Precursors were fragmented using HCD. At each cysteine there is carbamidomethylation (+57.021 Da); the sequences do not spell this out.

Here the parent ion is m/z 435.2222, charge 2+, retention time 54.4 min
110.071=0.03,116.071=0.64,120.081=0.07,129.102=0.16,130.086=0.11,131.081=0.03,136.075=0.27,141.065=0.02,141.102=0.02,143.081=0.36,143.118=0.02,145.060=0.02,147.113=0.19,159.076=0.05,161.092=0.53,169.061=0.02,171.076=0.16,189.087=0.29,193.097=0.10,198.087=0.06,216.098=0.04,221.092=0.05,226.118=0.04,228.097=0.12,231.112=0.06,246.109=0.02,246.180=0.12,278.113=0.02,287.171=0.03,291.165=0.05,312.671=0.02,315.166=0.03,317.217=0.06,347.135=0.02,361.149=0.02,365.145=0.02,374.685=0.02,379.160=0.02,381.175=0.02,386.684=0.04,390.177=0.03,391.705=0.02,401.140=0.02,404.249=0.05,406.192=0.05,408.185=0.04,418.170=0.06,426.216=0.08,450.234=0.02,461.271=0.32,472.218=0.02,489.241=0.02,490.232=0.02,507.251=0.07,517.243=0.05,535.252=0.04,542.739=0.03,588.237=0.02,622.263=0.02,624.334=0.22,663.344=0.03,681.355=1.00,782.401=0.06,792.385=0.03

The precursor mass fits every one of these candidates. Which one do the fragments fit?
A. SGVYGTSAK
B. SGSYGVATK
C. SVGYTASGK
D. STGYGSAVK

D.

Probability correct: 0.99
Peak assignments: y1-H2O at 129.102, y1-NH3 at 130.086, int(TG-CO) at 131.081, imm. Y at 136.075, int(TG-H2O) at 141.065, int(GS) at 145.060, y1 at 147.113, int(TG) at 159.076, a2 at 161.092, b2-H2O at 171.076, b2 at 189.087, int(GY-CO) at 193.097, int(GSA-H2O) at 198.087, int(GSA) at 216.098, int(GY) at 221.092, b3-H2O at 228.097, b3 at 246.109, y2 at 246.180, int(GYG) at 278.113, y6 2+ at 312.671, int(GSAV) at 315.166, y3 at 317.217, int(GYGS) at 365.145, int(TGYG) at 379.160, y8 2+ at 391.705, y4 at 404.249, precursor-H2O 2+ at 426.216, y5 at 461.271, y6 at 624.334, y7-H2O at 663.344, y7 at 681.355, y8 at 782.401